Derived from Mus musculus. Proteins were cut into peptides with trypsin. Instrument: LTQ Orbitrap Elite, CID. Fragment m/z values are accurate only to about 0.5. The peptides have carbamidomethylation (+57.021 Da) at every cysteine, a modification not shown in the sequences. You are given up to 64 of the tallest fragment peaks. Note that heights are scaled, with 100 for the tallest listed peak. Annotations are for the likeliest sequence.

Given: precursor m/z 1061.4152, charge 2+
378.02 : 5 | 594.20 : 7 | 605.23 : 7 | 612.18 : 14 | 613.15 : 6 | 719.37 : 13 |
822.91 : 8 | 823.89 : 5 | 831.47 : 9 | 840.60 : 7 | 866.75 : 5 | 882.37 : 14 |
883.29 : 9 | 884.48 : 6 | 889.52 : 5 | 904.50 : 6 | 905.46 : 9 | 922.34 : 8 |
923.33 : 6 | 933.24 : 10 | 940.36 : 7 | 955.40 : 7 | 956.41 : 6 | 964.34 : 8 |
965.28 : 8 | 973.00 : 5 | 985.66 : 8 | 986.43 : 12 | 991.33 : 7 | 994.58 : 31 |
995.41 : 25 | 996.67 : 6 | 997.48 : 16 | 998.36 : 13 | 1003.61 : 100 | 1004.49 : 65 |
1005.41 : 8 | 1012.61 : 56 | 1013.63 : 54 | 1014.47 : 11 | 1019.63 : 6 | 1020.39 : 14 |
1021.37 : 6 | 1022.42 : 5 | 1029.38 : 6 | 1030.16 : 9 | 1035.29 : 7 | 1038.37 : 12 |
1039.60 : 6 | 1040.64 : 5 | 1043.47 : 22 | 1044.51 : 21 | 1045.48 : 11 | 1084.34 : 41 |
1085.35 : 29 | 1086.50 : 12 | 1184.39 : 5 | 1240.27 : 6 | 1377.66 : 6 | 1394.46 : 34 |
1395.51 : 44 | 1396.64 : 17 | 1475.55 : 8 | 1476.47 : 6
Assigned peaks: y6 at 605.23; y7 at 719.37; y8 at 882.37; y9 at 997.48; y10 at 1084.34; y13 at 1394.46; y16²⁺ at 889.52; y17²⁺ at 933.24; b10 at 1038.37; b12 at 1240.27; y13-NH3 at 1377.66; y16-H3PO4²⁺ at 840.60; b9-NH3 at 922.34; b10-H3PO4 at 940.36; b10-H2O at 1020.39; p-H3PO4²⁺ at 1012.61; y8 M+1 at 883.29; b9-NH3 M+1 at 923.33; y9 M+1 at 998.36; y10 M+1 at 1085.35
Peptide call: EGASSS(+79.97)EPNVSDYNSDNAAK
Est. probability: 45%
Could also be: EGASS(+79.97)SEPNVSDYNSDNAAK (prob. 35%); EGAS(+79.97)SSEPNVSDYNSDNAAK (prob. 10%)
Protein: Diacylglycerol kinase gamma (Dgkg, Q91WG7)
Location: 93-112
Organism: Mus musculus
Neutral mass: 2120.816 Da